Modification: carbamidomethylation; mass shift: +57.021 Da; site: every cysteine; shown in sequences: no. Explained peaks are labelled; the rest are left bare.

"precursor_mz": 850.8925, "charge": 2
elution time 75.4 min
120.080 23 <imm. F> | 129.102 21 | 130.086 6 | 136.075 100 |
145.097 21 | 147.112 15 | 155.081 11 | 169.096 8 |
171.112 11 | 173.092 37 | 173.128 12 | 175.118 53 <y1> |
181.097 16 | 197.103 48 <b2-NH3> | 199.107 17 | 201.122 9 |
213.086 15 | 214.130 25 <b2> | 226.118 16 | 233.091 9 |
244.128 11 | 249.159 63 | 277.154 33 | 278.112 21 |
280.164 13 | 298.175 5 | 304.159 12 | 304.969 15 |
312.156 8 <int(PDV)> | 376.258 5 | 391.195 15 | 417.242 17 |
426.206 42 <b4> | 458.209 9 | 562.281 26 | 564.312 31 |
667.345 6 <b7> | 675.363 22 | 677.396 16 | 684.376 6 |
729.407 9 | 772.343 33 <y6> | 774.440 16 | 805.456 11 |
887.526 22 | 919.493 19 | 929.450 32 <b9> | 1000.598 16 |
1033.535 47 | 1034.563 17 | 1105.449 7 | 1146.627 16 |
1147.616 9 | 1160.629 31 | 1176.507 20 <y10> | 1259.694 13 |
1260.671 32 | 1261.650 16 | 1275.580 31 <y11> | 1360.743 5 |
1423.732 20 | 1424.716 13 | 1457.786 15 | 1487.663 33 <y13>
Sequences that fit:
1. GRPDVAAFDFTSMMR (90%)
Modified residues: none; Molecular formula: C73H113N21O22S2; Precursor error: -6.2 ppm; Intensity explained: 27%; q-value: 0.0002; From protein: [F-actin]-monooxygenase MICAL1 (Mical1, Q8VDP3); Organism: Mus musculus
Looks chimeric with: TAAPTVCLLVLSQAEK (2+, m/z 850.96): 147.112 y1, 173.092 b2, 244.128 b3, 562.281 y5, 675.363 y6, 1000.598 y9, 1160.629 y10, 1259.694 y11, 1360.743 y12

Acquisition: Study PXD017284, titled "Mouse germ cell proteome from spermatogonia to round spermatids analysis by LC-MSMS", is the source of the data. This one is from Mus musculus. Conditions of this sample: material: male germ cells; fraction: fraction 4. Proteins were cut into peptides with trypsin. Instrument: Q Exactive HF; fragmentation: HCD.